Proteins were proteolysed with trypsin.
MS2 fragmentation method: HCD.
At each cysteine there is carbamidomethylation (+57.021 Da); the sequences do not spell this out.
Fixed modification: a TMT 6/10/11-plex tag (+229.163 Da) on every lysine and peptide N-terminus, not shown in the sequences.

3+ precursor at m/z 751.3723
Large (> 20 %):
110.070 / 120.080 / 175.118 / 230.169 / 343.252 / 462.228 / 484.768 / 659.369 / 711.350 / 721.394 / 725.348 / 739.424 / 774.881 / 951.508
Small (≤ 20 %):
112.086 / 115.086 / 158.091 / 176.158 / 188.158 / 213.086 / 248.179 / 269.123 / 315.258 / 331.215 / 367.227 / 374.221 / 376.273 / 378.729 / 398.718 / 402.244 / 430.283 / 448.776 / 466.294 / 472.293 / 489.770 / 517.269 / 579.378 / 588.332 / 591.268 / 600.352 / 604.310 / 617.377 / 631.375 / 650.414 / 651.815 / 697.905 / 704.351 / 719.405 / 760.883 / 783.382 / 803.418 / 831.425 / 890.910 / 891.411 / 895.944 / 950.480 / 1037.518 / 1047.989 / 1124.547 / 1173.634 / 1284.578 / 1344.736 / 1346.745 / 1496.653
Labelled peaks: {"y1": 175.12, "y4": 462.23, "y5": 591.27, "y6": 704.35, "y7": 803.42, "y8": 950.48, "y9": 1037.52, "y10": 1124.55, "y11": 1284.58, "y13": 1496.65, "y15++": 890.91, "b1": 343.25, "b2": 472.29, "b3": 600.35, "b4++": 378.73, "b6++": 484.77, "b9++": 651.82, "b10++": 725.35, "b11++": 774.88, "b12++": 831.43, "b13++": 895.94, "y1-NH3": 158.09, "b4-NH3": 739.42, "b6-NH3": 951.51, "a1": 315.26, "internal PD": 213.09, "imm(R-NH3)": 112.09, "imm(F)": 120.08, "cleaved tag": 230.17, "y15++ 13C": 891.41}
Interpretation: IEQRPDCSSFVIESAER (very strong, 99%)
Formula: C92[13C]4H155N26[15N]O33S; Calculated monoisotopic mass: 2251.1106 Da; Error: -6.9 ppm; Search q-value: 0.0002; Precursor neutral mass: 2251.095 Da